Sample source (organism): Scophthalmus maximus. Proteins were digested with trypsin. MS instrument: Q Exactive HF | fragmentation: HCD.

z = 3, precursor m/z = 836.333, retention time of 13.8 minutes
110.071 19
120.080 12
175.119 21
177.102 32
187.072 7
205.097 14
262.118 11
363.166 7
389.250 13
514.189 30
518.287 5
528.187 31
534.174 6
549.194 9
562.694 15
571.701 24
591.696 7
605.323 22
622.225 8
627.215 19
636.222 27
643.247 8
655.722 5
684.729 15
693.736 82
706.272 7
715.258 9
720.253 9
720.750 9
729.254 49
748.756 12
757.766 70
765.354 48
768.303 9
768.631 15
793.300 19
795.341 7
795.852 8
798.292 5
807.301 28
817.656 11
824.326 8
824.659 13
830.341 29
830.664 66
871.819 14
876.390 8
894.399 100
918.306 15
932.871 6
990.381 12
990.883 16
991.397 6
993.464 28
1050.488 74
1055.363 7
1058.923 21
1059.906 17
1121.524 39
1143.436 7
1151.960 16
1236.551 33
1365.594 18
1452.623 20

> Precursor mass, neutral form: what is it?
First m/z − 1.00728, then × 3: 2505.977 Da.

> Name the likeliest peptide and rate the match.
GFGEHDC[Carbamidomethyl]DHSEDAGVEC[Carbamidomethyl]SETIR
Certainty: high, 99%

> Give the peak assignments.
175.119 (y1), 389.250 (y3), 518.287 (y4), 605.323 (y5), 765.354 (y6), 894.399 (y7), 993.464 (y8), 1050.488 (y9), 1121.524 (y10), 1236.551 (y11), 1365.594 (y12), 1452.623 (y13), 795.341 (y14^2), 932.871 (y16^2), 990.381 (y17^2), 1058.923 (y18^2), 768.303 (y20^3), 205.097 (b2), 262.118 (b3), 643.247 (b6), 918.306 (b8), 1055.363 (b9), 528.187 (b9^2), 571.701 (b10^2), 636.222 (b11^2), 693.736 (b12^2), 729.254 (b13^2), 757.766 (b14^2), 807.301 (b15^2), 871.819 (b16^2), 876.390 (y7-18), 1143.436 (y20-17^2), 562.694 (b10-18^2), 627.215 (b11-18^2), 684.729 (b12-18^2), 720.253 (b13-18^2), 748.756 (b14-18^2), 798.292 (b15-18^2), 177.102 (a2), 830.664 (precursor-17^3), 187.072 (int. GE), 110.071 (immonium H), 120.080 (immonium F), 720.750 (b13-18^2+i), 768.631 (y20^3+i), 990.883 (y17^2+i)